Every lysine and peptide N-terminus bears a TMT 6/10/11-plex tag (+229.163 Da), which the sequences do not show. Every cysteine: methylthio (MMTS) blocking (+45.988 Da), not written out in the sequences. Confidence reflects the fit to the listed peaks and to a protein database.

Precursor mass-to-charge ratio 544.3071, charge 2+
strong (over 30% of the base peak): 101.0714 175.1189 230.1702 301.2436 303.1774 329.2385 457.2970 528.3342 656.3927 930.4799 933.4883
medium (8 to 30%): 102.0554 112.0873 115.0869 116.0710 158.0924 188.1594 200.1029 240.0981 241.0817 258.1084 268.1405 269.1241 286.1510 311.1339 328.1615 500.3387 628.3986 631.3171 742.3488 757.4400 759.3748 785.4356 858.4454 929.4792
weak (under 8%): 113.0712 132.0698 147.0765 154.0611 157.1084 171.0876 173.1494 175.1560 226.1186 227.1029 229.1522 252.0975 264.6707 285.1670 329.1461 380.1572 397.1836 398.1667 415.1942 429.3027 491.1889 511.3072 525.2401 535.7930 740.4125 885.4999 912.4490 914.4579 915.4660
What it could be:
* VQAQEQR [0.99]
PTMs: only the fixed ones | Molecular formula: C42[13C]4H79N14[15N]O15 | Explained intensity: 70% | Cleavages seen: 6 of 6 | Protein match: Coronin (CORO6, G1TV28) | Measured neutral mass: 1086.600 Da | Order taken from the database: none
Peak labels: 101.0714 is Q immonium, 102.0554 is E immonium, 112.0873 is R-NH3 immonium, 157.1084 is y1-H2O, 158.0924 is y1-NH3, 175.1189 is y1, 200.1029 is int(QA), 230.1702 is cleaved tag, 240.0981 is int(QE-H2O), 258.1084 is int(QE), 285.1670 is y2-H2O, 286.1510 is y2-NH3, 301.2436 is a1, 303.1774 is y2, 311.1339 is int(AQE-H2O), 328.1615 is int(QAQ), 329.1461 is int(AQE), 329.2385 is b1, 415.1942 is y3-NH3, 429.3027 is a2, 457.2970 is b2, 500.3387 is a3, 511.3072 is b3-NH3, 528.3342 is b3, 535.7930 is precursor-NH3^2, 628.3986 is a4, 631.3171 is y5, 656.3927 is b4, 742.3488 is y6-NH3, 757.4400 is a5, 759.3748 is y6, 785.4356 is b5

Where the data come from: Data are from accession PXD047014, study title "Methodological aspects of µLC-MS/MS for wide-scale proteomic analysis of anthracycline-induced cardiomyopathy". The sample material stems from Oryctolagus cuniculus. Sample details: strain: New Zealand White; material: left ventricular myocardium; tmt channels: daunorubicin-treated and saline control, 3 animals each. The peptides come from proteins digested with trypsin. Which instrument and fragmentation? Q Exactive and HCD.